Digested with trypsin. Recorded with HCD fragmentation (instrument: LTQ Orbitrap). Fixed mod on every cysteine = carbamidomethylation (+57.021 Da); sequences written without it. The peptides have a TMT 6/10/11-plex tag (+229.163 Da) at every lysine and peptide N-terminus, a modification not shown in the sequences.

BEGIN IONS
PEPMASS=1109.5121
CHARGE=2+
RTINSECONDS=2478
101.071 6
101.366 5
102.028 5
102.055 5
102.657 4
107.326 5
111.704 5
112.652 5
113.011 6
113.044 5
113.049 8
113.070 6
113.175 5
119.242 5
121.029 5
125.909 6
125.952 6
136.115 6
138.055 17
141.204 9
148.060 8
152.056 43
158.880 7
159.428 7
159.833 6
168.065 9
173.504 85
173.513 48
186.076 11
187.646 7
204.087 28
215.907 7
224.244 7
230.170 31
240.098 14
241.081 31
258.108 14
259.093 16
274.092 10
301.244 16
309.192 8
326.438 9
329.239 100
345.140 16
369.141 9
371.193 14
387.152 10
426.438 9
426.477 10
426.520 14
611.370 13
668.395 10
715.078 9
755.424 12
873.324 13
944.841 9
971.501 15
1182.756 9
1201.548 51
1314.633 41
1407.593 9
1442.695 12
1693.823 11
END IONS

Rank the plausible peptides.
VPGQGSSEDDLQEEEQIE
Chance of being right: 98%

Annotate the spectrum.
immonium Q	101.071
immonium E	102.055
y1	148.060
whole tag	230.170
a1	301.244
b1	329.239
int(QEE-H2O)	369.141
y3-H2O	371.193
int(QEE)	387.152
b4	611.370
b5	668.395
b6	755.424
b8	971.501
b10	1201.548
b11	1314.633
b12	1442.695